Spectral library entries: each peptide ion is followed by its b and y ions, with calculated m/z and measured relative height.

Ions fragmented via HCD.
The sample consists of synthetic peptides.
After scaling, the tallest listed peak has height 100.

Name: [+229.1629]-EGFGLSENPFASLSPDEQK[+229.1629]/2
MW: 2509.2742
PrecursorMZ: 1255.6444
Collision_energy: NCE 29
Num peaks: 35
359.213 23 b1
376.276 33 y1
416.234 10 b2
504.334 26 y2
563.303 20 b3
620.324 16 b4
633.377 68 y3
724.385 1 y11++
733.408 34 b5
748.404 4 y4
781.407 1 y12++
820.440 19 b6
845.457 100 y5
932.489 75 y6
949.483 44 b7
974.497 2 y16++
1045.573 25 y7
1063.526 91 b8
1076.542 3 y18++
1132.605 62 y8
1160.578 5 b9
1203.642 29 y9
1307.647 26 b10
1350.710 13 y10
1378.684 39 b11
1447.763 70 y11
1465.716 19 b12
1561.806 33 y12
1578.800 24 b13
1665.832 32 b14
1690.849 7 y13
1777.881 13 y14
1877.912 18 b16
1890.965 3 y15
1947.986 6 y16

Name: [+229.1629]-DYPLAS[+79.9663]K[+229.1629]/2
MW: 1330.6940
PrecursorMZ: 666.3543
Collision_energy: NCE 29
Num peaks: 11
345.197 94 b1
376.276 65 y1
412.728 4 y5++
508.260 100 b2
543.274 7 y2
605.313 7 b3
614.311 3 y3
718.397 16 b4
789.434 16 b5
824.448 16 y5
987.511 9 y6

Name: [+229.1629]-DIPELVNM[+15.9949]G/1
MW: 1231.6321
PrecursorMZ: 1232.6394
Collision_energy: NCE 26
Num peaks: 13
337.118 4 y3
345.197 16 b1
436.186 2 y4
458.281 59 b2
549.270 2 y5
555.334 5 b3
684.377 37 b4
775.365 50 y7
797.461 64 b5
888.450 8 y8
896.529 100 b6
1010.572 37 b7
1157.607 18 b8

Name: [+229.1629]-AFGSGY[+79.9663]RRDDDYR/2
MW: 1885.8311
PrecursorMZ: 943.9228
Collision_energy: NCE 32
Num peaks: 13
175.119 14 y1
301.207 5 b1
338.182 100 y2
453.209 30 y3
568.236 17 y4
683.263 4 y5
717.822 7 b10++
775.335 4 b11++
856.867 7 b12++
1048.481 3 b7
1319.609 7 b9
1434.636 11 b10
1549.663 7 b11

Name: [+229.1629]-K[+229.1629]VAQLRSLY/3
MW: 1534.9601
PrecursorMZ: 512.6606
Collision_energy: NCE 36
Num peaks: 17
182.081 26 y1
294.218 31 b1++
295.165 8 y2
343.752 25 b2++
379.270 40 b3++
443.300 100 b4++
499.842 46 b5++
538.298 6 y4
577.892 6 b6++
587.428 6 b1
621.408 4 b7++
651.382 11 y5
757.534 3 b3
779.441 15 y6
850.478 40 y7
885.592 3 b4
949.547 38 y8

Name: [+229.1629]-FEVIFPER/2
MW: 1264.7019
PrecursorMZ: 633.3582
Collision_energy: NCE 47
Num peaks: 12
175.119 72 y1
304.162 2 y2
377.239 23 b1
401.214 21 y3
506.281 100 b2
548.283 10 y4
605.350 68 b3
661.367 5 y5
718.434 22 b4
760.435 9 y6
865.502 2 b5
889.478 2 y7

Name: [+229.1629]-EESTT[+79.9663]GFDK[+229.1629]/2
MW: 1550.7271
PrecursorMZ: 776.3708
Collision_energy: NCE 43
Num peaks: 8
359.213 47 b1
376.276 100 y1
488.255 31 b2
491.303 10 y2
575.287 21 b3
638.371 7 y3
676.335 7 b4
695.393 17 y4

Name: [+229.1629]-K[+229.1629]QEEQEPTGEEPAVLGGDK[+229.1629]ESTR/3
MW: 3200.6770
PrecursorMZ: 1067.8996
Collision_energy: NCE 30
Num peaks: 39
175.119 8 y1
363.199 17 y3
425.253 83 y5++
487.290 8 b4++
539.788 17 y8++
551.319 8 b5++
587.428 8 b1
596.330 17 y9++
615.840 50 b6++
664.367 8 b7++
714.890 17 b8++
729.909 100 y12++
743.401 8 b9++
794.431 25 y13++
807.922 50 b10++
844.529 8 b3
849.499 25 y5
858.952 8 y14++
872.444 83 b11++
887.463 17 y15++
920.970 8 b12++
956.489 33 b13++
973.572 17 b4
986.513 75 y17++
1006.023 25 b14++
1021.548 8 y7
1062.565 83 b15++
1078.569 42 y8
1101.630 17 b5
1115.063 8 y19++
1191.653 42 y9
1230.673 67 b6
1290.721 17 y10
1458.811 67 y12
1514.290 17 b22++
1587.854 8 y13
1614.838 17 b10
1743.880 33 b11
1972.018 8 y17

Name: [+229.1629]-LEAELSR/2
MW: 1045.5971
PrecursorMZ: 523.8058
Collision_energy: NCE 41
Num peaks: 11
175.119 67 y1
262.151 10 y2
343.254 22 b1
375.235 30 y3
472.297 40 b2
504.278 4 y4
543.334 45 b3
575.315 30 y5
672.377 100 b4
704.357 18 y6
785.461 17 b5

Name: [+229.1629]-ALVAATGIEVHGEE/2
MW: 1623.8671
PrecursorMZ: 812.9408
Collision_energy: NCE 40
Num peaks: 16
148.060 7 y1
301.207 49 b1
334.124 2 y3
414.291 77 b2
471.183 55 y4
513.360 80 b3
570.252 5 y5
584.397 85 b4
646.382 3 b11++
655.434 65 b5
674.893 3 b12++
756.482 32 b6
813.503 100 b7
926.587 30 b8
1055.630 47 b9
1154.698 7 b10

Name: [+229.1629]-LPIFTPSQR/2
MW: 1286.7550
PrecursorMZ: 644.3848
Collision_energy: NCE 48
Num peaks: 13
175.119 67 y1
303.178 12 y2
343.254 100 b1
390.210 4 y3
440.307 16 b2
487.262 35 y4
553.391 30 b3
588.310 7 y5
700.460 11 b4
735.378 10 y6
801.507 3 b5
848.462 4 y7
945.515 25 y8

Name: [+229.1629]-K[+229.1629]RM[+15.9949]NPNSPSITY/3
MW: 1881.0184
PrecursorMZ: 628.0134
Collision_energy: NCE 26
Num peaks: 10
182.081 50 y1
283.129 100 y2
396.213 2 y3
502.807 3 b4++
580.298 3 y5
608.355 3 b6++
651.871 10 b7++
743.914 27 b9++
800.456 51 b10++
850.980 21 b11++

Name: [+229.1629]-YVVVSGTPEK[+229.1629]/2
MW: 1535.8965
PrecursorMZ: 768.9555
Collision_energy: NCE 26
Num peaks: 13
376.276 50 y1
393.234 75 b1
492.302 75 b2
591.370 100 b3
602.371 100 y3
690.439 75 b4
760.440 75 y5
777.471 25 b5
847.472 75 y6
935.540 50 b7
946.541 50 y7
1045.609 50 y8
1144.677 25 y9